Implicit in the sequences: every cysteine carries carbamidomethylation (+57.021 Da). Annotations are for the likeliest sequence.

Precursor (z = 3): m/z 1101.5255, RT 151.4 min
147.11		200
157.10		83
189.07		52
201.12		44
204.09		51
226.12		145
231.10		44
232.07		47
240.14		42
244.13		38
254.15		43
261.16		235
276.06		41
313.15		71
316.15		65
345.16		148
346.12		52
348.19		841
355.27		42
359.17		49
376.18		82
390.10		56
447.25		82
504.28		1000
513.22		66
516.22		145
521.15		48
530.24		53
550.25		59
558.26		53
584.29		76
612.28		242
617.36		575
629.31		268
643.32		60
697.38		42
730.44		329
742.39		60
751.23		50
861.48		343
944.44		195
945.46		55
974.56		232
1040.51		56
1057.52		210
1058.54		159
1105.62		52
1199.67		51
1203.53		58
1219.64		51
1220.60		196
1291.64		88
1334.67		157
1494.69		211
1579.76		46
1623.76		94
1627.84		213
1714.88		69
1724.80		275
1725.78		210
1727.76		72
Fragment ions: 147.11 -> y1 +K, 261.16 -> y2 +N, 348.19 -> y3 +S, 447.25 -> y4 +V, 504.28 -> y5 +G, 617.36 -> y6 +L, 730.44 -> y7 +L, 861.48 -> y8 +M, 974.56 -> y9 +L, 1105.62 -> y10 +M, 1219.64 -> y11 +N, 1334.67 -> y12 +D, 1494.69 -> y13 +C, 1623.76 -> y14 +E, 1724.80 -> y15 +T, 345.16 -> b3 +IAC, 530.24 -> b5 +AN, 629.31 -> b6 +V, 742.39 -> b7 +L, 944.44 -> b9 +SD, 1057.52 -> b10 +L, 1220.60 -> b11 +Y, 1291.64 -> b12 +A, 244.13 -> y2-NH3, 513.22 -> b5-NH3, 612.28 -> b6-NH3, 1040.51 -> b10-NH3, 157.10 -> internal GV, 189.07 -> internal MG, 201.12 -> internal LS, 231.10 -> internal TE, 232.07 -> internal AC, 276.06 -> internal CD, 316.15 -> internal LSD, 346.12 -> internal CAN, 390.10 -> internal CDN
Candidate sequences: {"IACANVLSDLYAMGVTECDNMLMLLGVSNK": "almost certain"}
Modified residues: only the fixed ones | Elemental formula: C139H232N36O46S5 | Calculated mass: 3301.5525 Da | Share of listed intensity explained: 77% | Bond coverage: 23 of 29 | Species: Homo sapiens | Precursor neutral mass: 3301.555 Da

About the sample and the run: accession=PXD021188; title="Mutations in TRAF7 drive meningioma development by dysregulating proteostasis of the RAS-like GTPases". The sample comes from Homo sapiens. Conditions of this sample: material: primary meningeal cells; extract: tryptic digest, total proteome. Protein cleavage by trypsin. Spectra from Q Exactive HF.